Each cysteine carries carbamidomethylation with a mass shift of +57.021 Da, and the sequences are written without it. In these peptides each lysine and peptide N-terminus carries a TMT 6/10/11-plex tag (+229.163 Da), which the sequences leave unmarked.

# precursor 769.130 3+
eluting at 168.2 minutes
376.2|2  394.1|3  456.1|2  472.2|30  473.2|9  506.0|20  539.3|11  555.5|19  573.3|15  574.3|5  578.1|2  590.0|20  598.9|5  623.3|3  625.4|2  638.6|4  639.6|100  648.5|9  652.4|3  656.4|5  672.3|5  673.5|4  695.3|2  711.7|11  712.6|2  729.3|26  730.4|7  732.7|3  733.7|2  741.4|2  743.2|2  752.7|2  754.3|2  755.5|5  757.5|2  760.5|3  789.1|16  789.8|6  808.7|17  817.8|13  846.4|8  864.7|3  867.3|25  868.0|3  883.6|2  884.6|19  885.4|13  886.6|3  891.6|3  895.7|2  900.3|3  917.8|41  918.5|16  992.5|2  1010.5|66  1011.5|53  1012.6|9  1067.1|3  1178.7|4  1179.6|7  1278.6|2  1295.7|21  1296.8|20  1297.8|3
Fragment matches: 639.6 = b11-H2O++ | 1010.5 = y10 | 1011.5 = y10 M+1 | 917.8 = b17++ | 472.2 = y4 | 729.3 = y7 | 867.3 = b16++ | 1295.7 = b11 | 1296.8 = b11 M+1 | 506.0 = y10++ | 590.0 = b10-H2O++ or y12-H2O++ | 884.6 = b6 | 555.5 = y11++ | 808.7 = b15-H2O++ | 789.1 = b14++ | 573.3 = y5 | 885.4 = b6 M+1 | 817.8 = b15++ | 711.7 = y15++ | 648.5 = b11++ | 473.2 = y4 M+1 | 730.4 = y7 M+1 | 755.5 = b5 | 574.3 = y5 M+1 | 672.3 = y6 | 992.5 = y10-H2O
Sequence: VLVTIEPAGSVPALGVTPTVR
Estimated confidence: 0.90
PTMs: only the fixed ones | Calculated mass: 2304.3620 Da | Bonds covered: 8 of 20 | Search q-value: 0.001 | Termini: one end was not made by the enzyme

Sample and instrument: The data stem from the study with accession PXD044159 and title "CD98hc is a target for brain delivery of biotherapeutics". The sample under study is from Homo sapiens. Proteolysis was carried out with trypsin. Recorded with CID fragmentation (instrument: Orbitrap Fusion). Fragment tolerance: 0.5 m/z.